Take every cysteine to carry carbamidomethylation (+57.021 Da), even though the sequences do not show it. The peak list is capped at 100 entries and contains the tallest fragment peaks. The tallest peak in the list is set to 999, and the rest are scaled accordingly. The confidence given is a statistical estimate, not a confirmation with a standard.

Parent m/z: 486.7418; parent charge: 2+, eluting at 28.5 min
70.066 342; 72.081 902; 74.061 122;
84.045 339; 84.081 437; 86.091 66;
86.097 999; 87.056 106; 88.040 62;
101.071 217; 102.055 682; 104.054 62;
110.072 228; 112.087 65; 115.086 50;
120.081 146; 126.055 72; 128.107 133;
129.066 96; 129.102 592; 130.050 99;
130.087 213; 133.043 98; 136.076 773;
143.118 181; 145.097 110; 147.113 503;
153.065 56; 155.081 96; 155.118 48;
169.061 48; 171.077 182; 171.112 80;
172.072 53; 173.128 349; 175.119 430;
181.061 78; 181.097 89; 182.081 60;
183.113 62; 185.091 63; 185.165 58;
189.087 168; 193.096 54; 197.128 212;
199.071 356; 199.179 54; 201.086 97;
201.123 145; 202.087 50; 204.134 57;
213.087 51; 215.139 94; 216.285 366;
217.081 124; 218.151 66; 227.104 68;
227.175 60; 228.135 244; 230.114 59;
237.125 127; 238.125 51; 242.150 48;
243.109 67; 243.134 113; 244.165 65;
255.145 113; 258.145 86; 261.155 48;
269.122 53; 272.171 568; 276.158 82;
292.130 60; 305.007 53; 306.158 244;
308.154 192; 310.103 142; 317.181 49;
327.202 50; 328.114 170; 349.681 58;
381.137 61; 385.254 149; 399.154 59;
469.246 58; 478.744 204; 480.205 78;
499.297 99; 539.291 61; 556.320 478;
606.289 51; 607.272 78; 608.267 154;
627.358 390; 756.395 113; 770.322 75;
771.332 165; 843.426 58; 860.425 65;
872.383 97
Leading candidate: ESEAGNLPR
How sure: confident
Competing matches: none
PTMs: none; Theoretical neutral mass: 971.4672 Da; Precursor error: +1.9 ppm; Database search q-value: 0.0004; Neutral mass: 971.469 Da; Residues whose order the peaks leave open: none
Peak annotations:
y1: 175.119
y2: 272.171
y3: 385.254
y4: 499.297
y5: 556.320
y6: 627.358
y7: 756.395
y8: 843.426
b2: 217.081
y2-NH3: 255.145
y5-NH3: 539.291
b2-H2O: 199.071
b3-H2O: 328.114
b4-H2O: 399.154
a1: 102.055
a2: 189.087
int(AGN): 243.109
immonium P: 70.066
immonium E-H2O: 84.045
immonium L/I: 86.097
immonium N: 87.056
immonium R-NH3: 112.087

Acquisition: Enzyme: trypsin. Spectra were recorded on Q Exactive HF-X using HCD fragmentation.